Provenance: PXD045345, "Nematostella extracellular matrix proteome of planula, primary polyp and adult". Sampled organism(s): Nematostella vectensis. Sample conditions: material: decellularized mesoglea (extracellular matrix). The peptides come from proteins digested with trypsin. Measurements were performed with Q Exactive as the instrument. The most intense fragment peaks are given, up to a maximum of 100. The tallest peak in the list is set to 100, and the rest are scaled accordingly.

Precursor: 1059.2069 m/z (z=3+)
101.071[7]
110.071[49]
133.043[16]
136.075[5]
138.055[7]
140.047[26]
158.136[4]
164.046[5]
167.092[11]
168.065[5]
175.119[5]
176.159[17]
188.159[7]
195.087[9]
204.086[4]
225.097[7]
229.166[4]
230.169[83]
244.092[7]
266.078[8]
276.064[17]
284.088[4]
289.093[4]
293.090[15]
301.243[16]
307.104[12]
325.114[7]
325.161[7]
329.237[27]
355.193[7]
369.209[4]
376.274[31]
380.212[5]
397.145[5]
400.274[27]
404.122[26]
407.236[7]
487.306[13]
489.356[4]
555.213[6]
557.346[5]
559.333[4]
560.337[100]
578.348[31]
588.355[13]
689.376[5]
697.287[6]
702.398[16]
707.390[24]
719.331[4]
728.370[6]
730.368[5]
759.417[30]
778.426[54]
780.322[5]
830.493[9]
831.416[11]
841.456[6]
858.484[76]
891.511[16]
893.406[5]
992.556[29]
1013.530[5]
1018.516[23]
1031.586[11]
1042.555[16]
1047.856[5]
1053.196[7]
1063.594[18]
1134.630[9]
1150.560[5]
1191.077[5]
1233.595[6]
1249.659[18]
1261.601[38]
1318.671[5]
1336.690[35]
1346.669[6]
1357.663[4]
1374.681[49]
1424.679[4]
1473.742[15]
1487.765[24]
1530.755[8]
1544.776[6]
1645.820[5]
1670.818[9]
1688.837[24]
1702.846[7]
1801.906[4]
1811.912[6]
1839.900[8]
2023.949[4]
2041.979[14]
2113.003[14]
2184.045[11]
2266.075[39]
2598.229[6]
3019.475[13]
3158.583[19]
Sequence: [+229.1629]-VASTNGVC[+57.0215]DQLIGTGHSDAATIAEW[+15.9949]K[+229.1629]
Match confidence: 0.90
Not ruled out: none
Modified residues: a TMT 6/10/11-plex tag on the N-terminus, carbamidomethylation on C8, oxidation on W25 and a TMT 6/10/11-plex tag on K26
Chemical formula: C130[13C]8H221N35[15N]2O46S
Matched intensity: 77%
Bond coverage: 24 of 25
Organism: Nematostella vectensis
Observed mass: 3174.599 Da
Order not shown by the fragments: D9-Q10
Peaks accounted for: 101.07 = imm. Q, 110.07 = imm. H, 133.04 = imm. C(cam), 167.09 = internal-GH-CO, 195.09 = internal-GH, 225.10 = internal-HS, 230.17 = intact tag, 244.09 = internal-DQ, 276.06 = internal-C[+57.0215]D, 301.24 = a1, 329.24 = b1, 376.27 = y1, 397.15 = internal-GHSD, 400.27 = b2, 404.12 = internal-C[+57.0215]DQ, 487.31 = b3, 560.34 = y2-H2O, 578.35 = y2, 588.36 = b4, 689.38 = y3-H2O, 702.40 = b5, 707.39 = y3, 728.37 = y11-H2O++, 759.42 = b6, 778.43 = y4, 830.49 = a7, 841.46 = b7-NH3, 858.48 = b7, 891.51 = y5, 992.56 = y6, 1013.53 = y17-NH3++, 1018.52 = b8, 1053.20 = parent-H2O+++, 1063.59 = y7, 1134.63 = y8, 1150.56 = y19-H2O++, 1191.08 = b22-NH3++, 1249.66 = y9, 1261.60 = b10, 1318.67 = y10-H2O, 1336.69 = y10, 1357.66 = b11-NH3, 1374.68 = b11, 1473.74 = y11, 1487.77 = b12, 1530.76 = y12, 1544.78 = b13, 1645.82 = b14, 1670.82 = y14-H2O, 1688.84 = y14, 1702.85 = b15, 1801.91 = y15, 1811.91 = a16, 1839.90 = b16, 2023.95 = b18-H2O, 2041.98 = b18, 2113.00 = b19, 2184.05 = b20